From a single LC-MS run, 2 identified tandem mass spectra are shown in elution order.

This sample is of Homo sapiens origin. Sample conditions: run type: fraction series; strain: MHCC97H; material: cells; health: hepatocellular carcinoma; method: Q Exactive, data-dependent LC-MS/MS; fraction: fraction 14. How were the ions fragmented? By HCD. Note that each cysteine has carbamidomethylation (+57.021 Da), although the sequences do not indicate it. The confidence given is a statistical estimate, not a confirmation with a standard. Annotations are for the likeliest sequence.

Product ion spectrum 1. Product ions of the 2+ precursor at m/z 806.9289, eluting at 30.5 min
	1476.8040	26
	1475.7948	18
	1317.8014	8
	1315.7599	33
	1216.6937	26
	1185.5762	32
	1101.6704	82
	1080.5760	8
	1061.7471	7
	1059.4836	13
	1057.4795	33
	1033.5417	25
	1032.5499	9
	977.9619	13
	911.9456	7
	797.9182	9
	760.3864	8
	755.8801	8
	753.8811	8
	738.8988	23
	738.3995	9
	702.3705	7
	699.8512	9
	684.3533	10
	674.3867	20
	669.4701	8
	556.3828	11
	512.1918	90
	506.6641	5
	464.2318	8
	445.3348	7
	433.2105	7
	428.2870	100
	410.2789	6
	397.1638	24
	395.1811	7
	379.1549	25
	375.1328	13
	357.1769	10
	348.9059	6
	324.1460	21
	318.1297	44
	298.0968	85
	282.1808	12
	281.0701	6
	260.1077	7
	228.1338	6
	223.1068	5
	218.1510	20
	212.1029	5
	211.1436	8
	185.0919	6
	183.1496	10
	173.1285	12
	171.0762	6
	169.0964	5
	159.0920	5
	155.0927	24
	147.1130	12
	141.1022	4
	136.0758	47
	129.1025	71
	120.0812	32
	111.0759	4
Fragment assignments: 120.0812 = immonium F, 129.1025 = y1-H2O, 147.1130 = y1, 183.1496 = internal PI-CO, 211.1436 = internal PI, 218.1510 = y2, 260.1077 = internal CV, 282.1808 = internal PIA, 298.0968 = b2, 375.1328 = internal CVD, 379.1549 = b3-H2O, 397.1638 = b3, 410.2789 = y4-H2O, 428.2870 = y4, 433.2105 = internal PTSF, 512.1918 = b4, 556.3828 = y5, 669.4701 = y6, 674.3867 = internal PTSFLK, 738.3995 = y13^2+, 797.9182 = precursor-H2O^2+, 1057.4795 = b9, 1101.6704 = y10, 1185.5762 = b10, 1216.6937 = y11, 1315.7599 = y12, 1475.7948 = y13, 1476.8040 = y13 13C
Best match: HCVDPTSFLKPIAK, probability 0.99

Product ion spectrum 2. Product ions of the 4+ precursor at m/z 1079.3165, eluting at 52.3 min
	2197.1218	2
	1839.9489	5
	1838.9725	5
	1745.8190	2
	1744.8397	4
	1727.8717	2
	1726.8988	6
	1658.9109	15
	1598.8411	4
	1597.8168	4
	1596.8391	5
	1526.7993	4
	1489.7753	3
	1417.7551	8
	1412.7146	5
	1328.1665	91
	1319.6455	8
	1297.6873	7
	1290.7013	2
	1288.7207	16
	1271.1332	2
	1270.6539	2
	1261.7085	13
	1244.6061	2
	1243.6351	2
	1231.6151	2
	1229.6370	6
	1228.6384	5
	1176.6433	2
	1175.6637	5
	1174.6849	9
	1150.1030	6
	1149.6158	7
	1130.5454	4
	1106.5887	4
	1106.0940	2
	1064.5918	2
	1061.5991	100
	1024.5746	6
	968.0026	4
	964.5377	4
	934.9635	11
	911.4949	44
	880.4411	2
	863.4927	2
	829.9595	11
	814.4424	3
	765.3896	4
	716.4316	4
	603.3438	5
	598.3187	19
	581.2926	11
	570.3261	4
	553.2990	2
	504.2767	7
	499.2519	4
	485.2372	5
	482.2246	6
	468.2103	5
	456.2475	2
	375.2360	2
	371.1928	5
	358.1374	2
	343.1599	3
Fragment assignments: 358.1374 = internal DGNA, 456.2475 = y8^2+, 504.2767 = y9-NH3^2+, 814.4424 = y7, 911.4949 = y8, 968.0026 = y17-NH3^2+, 1024.5746 = y9, 1106.0940 = y20^2+, 1106.5887 = y20^2+ 13C, 1149.6158 = y21^2+, 1229.6370 = b22-H2O^2+, 1270.6539 = y24^2+, 1297.6873 = y11, 1319.6455 = y25-NH3^2+, 1328.1665 = y25^2+, 1412.7146 = y12, 1596.8391 = y14, 1838.9725 = y16
Best match: NMPWFKGWKVTRKDGNASGTTLLEALDCILPPTRPTDK, probability 0.90